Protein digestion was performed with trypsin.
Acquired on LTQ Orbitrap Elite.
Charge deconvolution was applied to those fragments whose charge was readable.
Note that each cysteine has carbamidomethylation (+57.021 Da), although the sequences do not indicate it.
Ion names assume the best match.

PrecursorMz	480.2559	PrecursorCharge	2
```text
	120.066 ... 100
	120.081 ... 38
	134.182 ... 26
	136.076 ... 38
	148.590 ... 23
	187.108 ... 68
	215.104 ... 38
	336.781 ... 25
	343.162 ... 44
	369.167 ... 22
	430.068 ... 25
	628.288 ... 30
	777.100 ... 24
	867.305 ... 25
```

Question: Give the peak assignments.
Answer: y1 +T (120.066) | b2 +DV (215.104) | b3 +Q (343.162) | b6 +IGD (628.288) | a2 (187.108)

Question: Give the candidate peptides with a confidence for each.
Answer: DVQIGDIVT (confident, 99%)

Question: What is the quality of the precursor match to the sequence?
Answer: Taking 480.2558 as the calculated m/z, the error equals +0.1 ppm.

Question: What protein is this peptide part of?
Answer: Small ribosomal subunit protein uS17 (RPS11, P62280), residues 119 to 127.

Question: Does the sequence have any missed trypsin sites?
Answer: No missed cleavages.

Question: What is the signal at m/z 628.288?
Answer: The peak at m/z 628.288 belongs to b6, i.e. the first 6 residues (DVQIGD), charge 1+.